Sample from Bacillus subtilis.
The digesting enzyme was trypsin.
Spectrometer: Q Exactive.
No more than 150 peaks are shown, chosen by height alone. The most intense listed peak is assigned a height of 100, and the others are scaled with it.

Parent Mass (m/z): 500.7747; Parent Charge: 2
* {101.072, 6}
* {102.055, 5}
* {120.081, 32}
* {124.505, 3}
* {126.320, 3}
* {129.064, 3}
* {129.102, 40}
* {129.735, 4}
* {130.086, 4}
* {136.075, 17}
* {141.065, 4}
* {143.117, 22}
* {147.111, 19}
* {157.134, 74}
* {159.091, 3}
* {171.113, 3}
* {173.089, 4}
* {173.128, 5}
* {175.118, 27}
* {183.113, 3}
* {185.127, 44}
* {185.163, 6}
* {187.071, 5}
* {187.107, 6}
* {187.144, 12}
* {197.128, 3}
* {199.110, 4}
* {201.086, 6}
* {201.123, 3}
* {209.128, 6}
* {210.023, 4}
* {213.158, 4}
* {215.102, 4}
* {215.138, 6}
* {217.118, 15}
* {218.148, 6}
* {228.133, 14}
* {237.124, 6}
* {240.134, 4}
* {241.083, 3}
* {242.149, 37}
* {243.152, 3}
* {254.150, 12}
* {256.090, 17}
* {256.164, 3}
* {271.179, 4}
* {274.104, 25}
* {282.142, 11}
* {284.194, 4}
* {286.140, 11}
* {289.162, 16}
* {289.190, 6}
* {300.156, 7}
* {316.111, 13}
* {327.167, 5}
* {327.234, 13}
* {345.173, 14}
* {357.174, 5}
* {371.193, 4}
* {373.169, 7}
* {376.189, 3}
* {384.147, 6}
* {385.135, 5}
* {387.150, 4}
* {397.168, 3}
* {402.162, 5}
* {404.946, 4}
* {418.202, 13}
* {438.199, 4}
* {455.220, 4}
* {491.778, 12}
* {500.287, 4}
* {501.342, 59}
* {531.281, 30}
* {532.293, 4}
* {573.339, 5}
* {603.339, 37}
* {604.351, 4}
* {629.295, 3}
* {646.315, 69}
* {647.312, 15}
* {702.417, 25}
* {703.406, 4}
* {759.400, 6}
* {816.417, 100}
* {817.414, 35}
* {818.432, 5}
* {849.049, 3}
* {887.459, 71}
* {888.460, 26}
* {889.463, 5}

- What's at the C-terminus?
  Arginine, R.

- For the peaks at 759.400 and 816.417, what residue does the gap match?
  The interval measures 57.017 and matches glycine (G), residue mass 57.021.

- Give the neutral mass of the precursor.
  The m/z less the proton mass (1.00728), all multiplied by 2, is 999.535 Da.

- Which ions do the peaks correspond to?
  y1 +R: 175.118
y2 +N: 289.162
y3 +E: 418.202
y4 +L: 531.281
y5 +D: 646.315
y6 +I: 759.400
y7 +G: 816.417
y8 +A: 887.459
b2 +IA: 185.127
b3 +G: 242.149
y5-NH3: 629.295
y6-H2O²⁺: 371.193
a2: 157.134
internal-AG-CO: 101.072
internal-AG: 129.064
internal-GI-CO: 143.117
internal-GI: 171.113
internal-GID: 286.140
internal-LEN: 357.174
imm E: 102.055
b3 isotope: 243.152
y7 isotope: 817.414
y8 isotope: 888.460
y8 2nd isotope: 889.463

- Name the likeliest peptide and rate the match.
  #1 IAGIDLENR (99%)